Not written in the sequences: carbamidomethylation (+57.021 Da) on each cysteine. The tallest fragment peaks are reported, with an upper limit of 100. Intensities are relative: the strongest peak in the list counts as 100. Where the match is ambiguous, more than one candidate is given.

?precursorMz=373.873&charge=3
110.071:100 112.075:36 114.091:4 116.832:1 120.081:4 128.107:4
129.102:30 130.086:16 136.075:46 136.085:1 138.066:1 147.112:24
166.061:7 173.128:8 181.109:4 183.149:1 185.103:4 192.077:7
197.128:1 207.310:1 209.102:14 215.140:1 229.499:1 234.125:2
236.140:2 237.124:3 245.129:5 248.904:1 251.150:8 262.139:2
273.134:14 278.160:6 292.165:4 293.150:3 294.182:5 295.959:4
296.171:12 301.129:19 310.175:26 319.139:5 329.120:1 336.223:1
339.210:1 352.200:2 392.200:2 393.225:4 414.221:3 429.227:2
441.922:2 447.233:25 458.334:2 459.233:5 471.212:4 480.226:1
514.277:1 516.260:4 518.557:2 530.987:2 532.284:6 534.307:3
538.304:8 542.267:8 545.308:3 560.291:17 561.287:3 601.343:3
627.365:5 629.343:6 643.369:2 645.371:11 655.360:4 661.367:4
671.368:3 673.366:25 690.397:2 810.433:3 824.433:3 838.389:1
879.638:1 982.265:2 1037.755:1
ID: (+42.01)-PRYTLHYK
Confidence in the match: almost certain, 99%
Elemental formula: C53H78N14O13
Monoisotopic mass: 1118.5873 Da
Intensity explained: 70%
Protein: Heat shock protein 75 kDa, mitochondrial (TRAP1, Q12931)
Taxon: Homo sapiens
Precursor neutral mass: 1118.597 Da
Ion assignments: imm. H at 110.071; a1 at 112.075; y1-H2O at 129.102; y1-NH3 at 130.086; imm. Y at 136.075; y1 at 147.112; int(TL-H2O) at 197.128; int(TL) at 215.140; int(LH) at 251.150; int(HY-CO) at 273.134; b2-H2O at 278.160; y2-H2O at 292.165; y2-NH3 at 293.150; b2 at 296.171; int(HY) at 301.129; y2 at 310.175; int(TLH) at 352.200; y3-H2O at 429.227; y3 at 447.233; b3 at 459.233; int(RYTL) at 534.307; b4-H2O at 542.267; a5 at 645.371; b5-H2O at 655.360; y5 at 661.367; b5 at 673.366; b6 at 810.433; y6 at 824.433

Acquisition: Sample organism: Homo sapiens. The proteins had been digested by trypsin. For these spectra the fragmentation method was HCD.